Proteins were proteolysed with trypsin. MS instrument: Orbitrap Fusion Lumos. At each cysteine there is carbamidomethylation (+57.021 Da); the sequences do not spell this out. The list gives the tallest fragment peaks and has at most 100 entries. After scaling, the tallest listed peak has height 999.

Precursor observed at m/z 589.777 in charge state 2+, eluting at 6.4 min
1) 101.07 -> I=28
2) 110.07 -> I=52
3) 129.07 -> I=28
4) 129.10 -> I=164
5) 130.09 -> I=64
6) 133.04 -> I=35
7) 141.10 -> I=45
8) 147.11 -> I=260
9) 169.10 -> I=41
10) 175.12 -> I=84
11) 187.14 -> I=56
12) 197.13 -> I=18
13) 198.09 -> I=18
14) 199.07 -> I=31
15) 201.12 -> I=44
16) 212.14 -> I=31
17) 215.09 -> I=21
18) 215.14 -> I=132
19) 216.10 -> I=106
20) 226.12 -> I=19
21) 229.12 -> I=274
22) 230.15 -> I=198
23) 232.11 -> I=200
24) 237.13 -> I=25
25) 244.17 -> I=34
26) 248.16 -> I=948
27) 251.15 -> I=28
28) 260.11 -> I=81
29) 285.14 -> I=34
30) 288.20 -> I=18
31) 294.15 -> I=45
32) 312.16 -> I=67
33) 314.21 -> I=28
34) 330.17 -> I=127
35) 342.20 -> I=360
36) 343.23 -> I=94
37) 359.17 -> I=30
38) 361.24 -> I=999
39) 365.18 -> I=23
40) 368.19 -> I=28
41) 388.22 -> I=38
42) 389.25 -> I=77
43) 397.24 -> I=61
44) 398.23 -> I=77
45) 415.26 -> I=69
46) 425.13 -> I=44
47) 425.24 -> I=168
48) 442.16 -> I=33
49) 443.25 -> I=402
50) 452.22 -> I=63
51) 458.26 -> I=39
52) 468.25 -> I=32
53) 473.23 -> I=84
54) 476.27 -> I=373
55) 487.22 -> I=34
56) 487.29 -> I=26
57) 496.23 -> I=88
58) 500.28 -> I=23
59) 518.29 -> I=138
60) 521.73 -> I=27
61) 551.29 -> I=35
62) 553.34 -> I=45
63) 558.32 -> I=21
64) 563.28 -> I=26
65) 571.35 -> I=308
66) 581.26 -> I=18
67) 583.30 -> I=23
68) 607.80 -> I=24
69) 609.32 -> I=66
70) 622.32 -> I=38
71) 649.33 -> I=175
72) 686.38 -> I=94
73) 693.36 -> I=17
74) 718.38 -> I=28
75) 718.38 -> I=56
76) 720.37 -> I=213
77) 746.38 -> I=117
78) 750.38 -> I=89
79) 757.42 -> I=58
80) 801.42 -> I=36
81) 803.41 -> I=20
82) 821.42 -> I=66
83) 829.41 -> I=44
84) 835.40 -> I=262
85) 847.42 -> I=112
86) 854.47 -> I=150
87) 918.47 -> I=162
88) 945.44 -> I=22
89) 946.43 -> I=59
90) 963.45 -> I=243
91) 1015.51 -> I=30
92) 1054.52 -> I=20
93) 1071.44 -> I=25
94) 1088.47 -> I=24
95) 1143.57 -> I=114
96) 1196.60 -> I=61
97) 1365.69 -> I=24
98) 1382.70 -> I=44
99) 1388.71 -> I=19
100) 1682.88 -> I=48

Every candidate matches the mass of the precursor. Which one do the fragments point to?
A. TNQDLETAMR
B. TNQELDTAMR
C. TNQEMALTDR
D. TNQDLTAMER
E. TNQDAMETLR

Answer: E
In terms of matched b and y ions, the counts are 5 for A, 4 for B, 4 for C, 5 for D and 9 for E.

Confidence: near certain
Identified fragments:
y7 835.40
y8 963.45
y6 720.37
y5 649.33
y4 518.29
b2 216.10
y1 175.12
y8-H2O 2+ 473.23
y3 389.25
y8-NH3 946.43
b4-NH3 442.16
b2-NH3 199.07
imm. Q 101.07
y4-H2O 500.28
y8-H2O 945.44
b2-H2O 198.09
prec-NH3 2+ 581.26
y2 288.20